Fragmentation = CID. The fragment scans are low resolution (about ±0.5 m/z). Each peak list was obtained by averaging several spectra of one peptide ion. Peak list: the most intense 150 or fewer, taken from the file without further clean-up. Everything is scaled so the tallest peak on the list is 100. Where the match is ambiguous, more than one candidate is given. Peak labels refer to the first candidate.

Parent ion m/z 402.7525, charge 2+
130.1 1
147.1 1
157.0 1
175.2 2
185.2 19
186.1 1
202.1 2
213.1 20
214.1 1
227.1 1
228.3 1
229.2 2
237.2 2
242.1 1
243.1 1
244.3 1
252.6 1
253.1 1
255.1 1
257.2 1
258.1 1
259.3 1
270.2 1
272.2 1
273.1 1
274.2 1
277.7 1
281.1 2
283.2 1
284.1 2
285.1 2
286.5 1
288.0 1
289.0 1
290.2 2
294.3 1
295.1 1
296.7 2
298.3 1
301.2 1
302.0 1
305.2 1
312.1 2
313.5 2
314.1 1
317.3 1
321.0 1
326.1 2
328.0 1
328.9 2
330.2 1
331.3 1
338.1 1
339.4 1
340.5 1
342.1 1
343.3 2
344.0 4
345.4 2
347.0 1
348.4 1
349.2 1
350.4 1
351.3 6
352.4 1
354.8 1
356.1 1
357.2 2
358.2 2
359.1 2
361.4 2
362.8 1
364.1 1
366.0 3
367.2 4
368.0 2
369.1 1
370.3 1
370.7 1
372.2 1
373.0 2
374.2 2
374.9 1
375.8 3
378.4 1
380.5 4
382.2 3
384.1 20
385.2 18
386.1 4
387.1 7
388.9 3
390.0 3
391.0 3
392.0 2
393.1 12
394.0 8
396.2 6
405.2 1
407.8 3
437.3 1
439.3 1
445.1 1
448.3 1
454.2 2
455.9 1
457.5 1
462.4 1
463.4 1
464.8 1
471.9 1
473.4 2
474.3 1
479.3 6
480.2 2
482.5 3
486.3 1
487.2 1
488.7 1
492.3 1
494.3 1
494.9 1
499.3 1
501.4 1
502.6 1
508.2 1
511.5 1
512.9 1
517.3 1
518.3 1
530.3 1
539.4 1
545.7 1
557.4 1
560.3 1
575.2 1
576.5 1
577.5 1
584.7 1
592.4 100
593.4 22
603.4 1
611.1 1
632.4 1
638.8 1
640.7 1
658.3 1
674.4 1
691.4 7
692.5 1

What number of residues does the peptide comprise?
Its length is 7 residues.

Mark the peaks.
351.3: y3; 479.3: y4; 592.4: y5; 691.4: y6; 213.1: b2; 185.2: a2; 352.4: y3 isotope; 480.2: y4 isotope; 593.4: y5 isotope; 692.5: y6 isotope

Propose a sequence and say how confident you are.
IVIQGFK
How sure: 0.99

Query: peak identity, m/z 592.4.
m/z 592.4 is y5: the last 5 residues (IQGFK), charge 1+.

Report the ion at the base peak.
At m/z 592.4 the ion is y5, which denotes the last 5 residues (IQGFK), charge 1+.

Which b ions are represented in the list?
b2.

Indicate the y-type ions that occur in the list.
y3, y4, y5 and y6.